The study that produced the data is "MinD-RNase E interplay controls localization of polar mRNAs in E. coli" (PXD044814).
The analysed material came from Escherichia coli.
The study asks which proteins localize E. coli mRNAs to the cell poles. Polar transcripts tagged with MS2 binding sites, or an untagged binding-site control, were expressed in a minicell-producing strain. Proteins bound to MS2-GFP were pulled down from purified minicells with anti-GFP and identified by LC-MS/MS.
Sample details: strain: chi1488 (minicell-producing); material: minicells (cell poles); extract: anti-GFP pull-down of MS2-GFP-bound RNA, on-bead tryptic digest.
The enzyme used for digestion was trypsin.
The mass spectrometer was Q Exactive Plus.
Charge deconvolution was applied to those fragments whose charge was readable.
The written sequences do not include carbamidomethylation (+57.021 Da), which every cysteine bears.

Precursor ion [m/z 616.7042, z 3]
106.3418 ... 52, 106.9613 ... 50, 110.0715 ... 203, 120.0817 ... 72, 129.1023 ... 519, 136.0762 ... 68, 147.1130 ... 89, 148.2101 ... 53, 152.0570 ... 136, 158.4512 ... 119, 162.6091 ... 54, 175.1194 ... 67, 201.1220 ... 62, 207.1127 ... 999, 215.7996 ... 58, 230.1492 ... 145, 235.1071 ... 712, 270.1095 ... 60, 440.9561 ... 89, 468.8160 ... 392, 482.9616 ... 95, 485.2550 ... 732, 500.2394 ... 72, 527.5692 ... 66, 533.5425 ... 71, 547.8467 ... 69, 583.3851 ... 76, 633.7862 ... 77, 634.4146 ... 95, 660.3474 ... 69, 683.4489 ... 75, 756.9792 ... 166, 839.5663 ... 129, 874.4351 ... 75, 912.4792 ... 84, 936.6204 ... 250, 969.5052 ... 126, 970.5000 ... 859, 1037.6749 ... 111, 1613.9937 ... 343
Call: SFTFVTKTPPAAVLLKK
Estimated confidence: 99%
Runners-up: none
Elemental formula: C89H146N20O22; Mass error: -0.7 ppm; Bonds covered: 8 of 16; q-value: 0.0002; Protein's organism: Escherichia coli
Assignments: imm F (120.08); y1-H2O (129.10); y1 (147.11); int(VT) (201.12); a2 (207.11); int(TK) (230.15); b2 (235.11); y9²⁺ (468.82); y11²⁺ (583.39); y13²⁺ (683.45); y14²⁺ (756.98); y8 (839.57); b8 (912.48); y9 (936.62); y10 (1037.67); y15 (1613.99)